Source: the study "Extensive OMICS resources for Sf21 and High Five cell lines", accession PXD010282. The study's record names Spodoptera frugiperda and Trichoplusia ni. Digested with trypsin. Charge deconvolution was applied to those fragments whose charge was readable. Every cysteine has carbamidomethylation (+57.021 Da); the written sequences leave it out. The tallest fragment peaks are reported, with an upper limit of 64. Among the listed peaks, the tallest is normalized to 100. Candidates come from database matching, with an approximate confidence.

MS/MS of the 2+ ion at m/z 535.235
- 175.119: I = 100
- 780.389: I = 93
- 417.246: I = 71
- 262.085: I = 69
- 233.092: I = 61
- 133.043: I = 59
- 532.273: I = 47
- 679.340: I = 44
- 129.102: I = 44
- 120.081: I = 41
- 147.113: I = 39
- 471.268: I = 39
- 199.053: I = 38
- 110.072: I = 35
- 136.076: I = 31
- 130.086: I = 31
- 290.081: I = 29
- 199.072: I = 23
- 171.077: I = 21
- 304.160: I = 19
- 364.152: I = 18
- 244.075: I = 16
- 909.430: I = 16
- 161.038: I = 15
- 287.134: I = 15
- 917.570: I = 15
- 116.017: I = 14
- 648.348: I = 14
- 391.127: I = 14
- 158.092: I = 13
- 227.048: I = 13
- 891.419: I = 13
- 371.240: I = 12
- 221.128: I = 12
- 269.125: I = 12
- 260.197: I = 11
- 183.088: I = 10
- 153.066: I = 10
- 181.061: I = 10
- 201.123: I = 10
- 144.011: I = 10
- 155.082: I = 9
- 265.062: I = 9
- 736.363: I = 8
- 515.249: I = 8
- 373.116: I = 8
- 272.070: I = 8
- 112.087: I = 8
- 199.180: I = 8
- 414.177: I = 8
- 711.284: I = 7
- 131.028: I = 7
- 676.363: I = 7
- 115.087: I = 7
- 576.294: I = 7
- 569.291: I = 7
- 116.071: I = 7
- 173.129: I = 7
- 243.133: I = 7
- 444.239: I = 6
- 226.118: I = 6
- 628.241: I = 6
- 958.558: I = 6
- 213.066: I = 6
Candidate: CETFDIER [99%]
Formula: C44H68N12O17S
Backbone bonds with an ion: 7 of 7
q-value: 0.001
Measured neutral mass: 1068.455 Da
Stretches of unproven order: none
Labelled peaks: 112.09 [imm(R-NH3)], 120.08 [imm(F)], 133.04 [a1], 158.09 [y1-NH3], 175.12 [y1], 243.13 [int. IE], 262.09 [a2], 272.07 [b2-H2O], 287.13 [y2-NH3], 290.08 [b2], 304.16 [y2], 364.15 [int. TFD], 373.12 [b3-H2O], 391.13 [b3], 417.25 [y3], 515.25 [y4-NH3], 532.27 [y4], 679.34 [y5], 780.39 [y6], 891.42 [y7-H2O], 909.43 [y7]